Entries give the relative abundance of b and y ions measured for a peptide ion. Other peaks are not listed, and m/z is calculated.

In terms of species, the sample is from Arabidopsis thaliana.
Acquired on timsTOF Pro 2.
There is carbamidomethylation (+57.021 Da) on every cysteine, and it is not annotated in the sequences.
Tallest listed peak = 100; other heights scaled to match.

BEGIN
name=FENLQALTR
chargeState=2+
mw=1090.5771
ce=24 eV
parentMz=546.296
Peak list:
389.25   49 (y_3)
391.16   38 (b_3)
460.29   71 (y_4)
588.35   41 (y_5)
701.43   35 (y_6)
703.34   100 (b_6)
815.47   60 (y_7)
944.52   50 (y_8)
END

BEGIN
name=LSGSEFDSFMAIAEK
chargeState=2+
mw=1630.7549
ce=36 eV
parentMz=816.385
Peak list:
345.18   74 (b_4)
347.19   59 (y_3)
460.28   69 (y_4)
474.22   66 (b_5)
621.29   74 (b_6)
662.35   46 (y_6)
736.31   31 (b_7)
896.45   18 (y_8)
1011.48   100 (y_9)
1158.55   33 (y_10)
1431.65   22 (y_13)
END

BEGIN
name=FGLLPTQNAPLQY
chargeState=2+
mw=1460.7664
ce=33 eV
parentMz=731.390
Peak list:
318.18   59 (b_3)
431.27   78 (b_4)
520.28   42 (y_4)
591.31   100 (y_5)
629.37   53 (b_6)
757.42   19 (b_7)
871.47   42 (b_8)
942.50   64 (b_9)
1031.52   45 (y_9)
1039.56   45 (b_10)
1152.64   28 (b_11)
1280.70   34 (b_12)
END

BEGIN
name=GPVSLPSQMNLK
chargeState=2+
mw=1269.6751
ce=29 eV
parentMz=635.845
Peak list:
454.27   47 (b_5)
505.28   39 (y_4)
720.37   29 (y_6)
817.42   100 (y_7)
930.51   38 (y_8)
1017.54   42 (y_9)
1116.61   25 (y_10)
END

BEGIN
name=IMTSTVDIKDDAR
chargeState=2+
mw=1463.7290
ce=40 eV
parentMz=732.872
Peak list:
245.13   69 (b_2)
246.16   56 (y_2)
433.21   51 (b_4)
476.21   75 (y_4)
604.30   73 (y_5)
717.39   56 (y_6)
748.35   43 (b_7)
832.42   54 (y_7)
931.48   79 (y_8)
1032.53   80 (y_9)
1119.56   80 (y_10)
1220.61   100 (y_11)
1351.65   37 (y_12)
END

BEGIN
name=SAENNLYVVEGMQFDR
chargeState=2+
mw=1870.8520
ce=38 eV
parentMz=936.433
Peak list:
437.21   28 (y_3)
516.20   62 (b_5)
565.27   40 (y_4)
629.29   47 (b_6)
696.31   55 (y_5)
753.33   63 (y_6)
792.35   31 (b_7)
882.38   36 (y_7)
891.42   48 (b_8)
981.45   28 (y_8)
990.49   52 (b_9)
1080.51   44 (y_9)
1119.53   25 (b_10)
1176.55   29 (b_11)
1243.58   100 (y_10)
1356.66   47 (y_11)
1470.70   40 (y_12)
END

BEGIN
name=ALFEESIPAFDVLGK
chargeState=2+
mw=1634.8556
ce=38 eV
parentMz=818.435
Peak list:
332.20   14 (b_3)
461.24   20 (b_4)
590.28   46 (b_5)
677.31   71 (b_6)
678.38   12 (y_6)
749.42   41 (y_7)
846.47   100 (y_8)
959.56   26 (y_9)
1046.59   47 (y_10)
1175.63   4 (y_11)
1304.67   31 (y_12)
1451.74   24 (y_13)
END

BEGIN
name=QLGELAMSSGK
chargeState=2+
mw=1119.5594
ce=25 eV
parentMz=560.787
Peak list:
242.15   100 (b_2)
291.17   52 (y_3)
378.20   30 (y_4)
509.24   83 (y_5)
580.28   68 (y_6)
693.36   36 (y_7)
822.40   47 (y_8)
879.42   84 (y_9)
992.51   57 (y_10)
END

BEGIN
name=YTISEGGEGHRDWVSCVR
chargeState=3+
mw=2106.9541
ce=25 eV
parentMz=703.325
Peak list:
651.79   100 (b_12²⁺)
700.83   19 (y_11²⁺)
757.85   88 (y_13²⁺)
822.37   47 (y_14²⁺)
865.89   60 (y_15²⁺)
922.43   69 (y_16²⁺)
972.95   44 (y_17²⁺)
END